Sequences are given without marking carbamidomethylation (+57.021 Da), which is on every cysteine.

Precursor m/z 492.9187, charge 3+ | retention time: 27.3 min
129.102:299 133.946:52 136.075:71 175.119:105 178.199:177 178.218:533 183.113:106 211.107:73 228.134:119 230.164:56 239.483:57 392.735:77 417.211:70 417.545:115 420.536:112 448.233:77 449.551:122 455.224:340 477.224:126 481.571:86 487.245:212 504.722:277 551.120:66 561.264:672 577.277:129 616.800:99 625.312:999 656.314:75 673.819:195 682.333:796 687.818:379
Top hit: LNKLCRDELCR
Conf.: near certain
Modifications: only the fixed ones; Formula: C59H105N21O19S2; Error: +0.4 ppm; Explained intensity: 62%; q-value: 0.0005; Measured neutral mass: 1475.734 Da; Residues whose order the peaks leave open: C5-D7, L9-C10
Interpreted peaks: 175.119 (y1); 448.233 (y3); 577.277 (y4); 504.722 (y7++); 561.264 (y8++); 625.312 (y9++); 417.211 (y9+++); 682.333 (y10++); 455.224 (y10+++); 228.134 (b2); 616.800 (y9-NH3++); 673.819 (y10-NH3++); 211.107 (b2-NH3); 487.245 (precursor-NH3+++)

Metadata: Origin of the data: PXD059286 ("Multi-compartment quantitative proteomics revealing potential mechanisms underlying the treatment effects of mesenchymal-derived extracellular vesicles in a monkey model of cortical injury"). The sample under study is from Macaca mulatta. Experimental condition: material: depleted plasma; health: cortical injury of primary motor cortex; time: 14 days after injury (before second infusion). Digest: trypsin. Mass spectrometer: Orbitrap Fusion Lumos. Fragmentation method: HCD.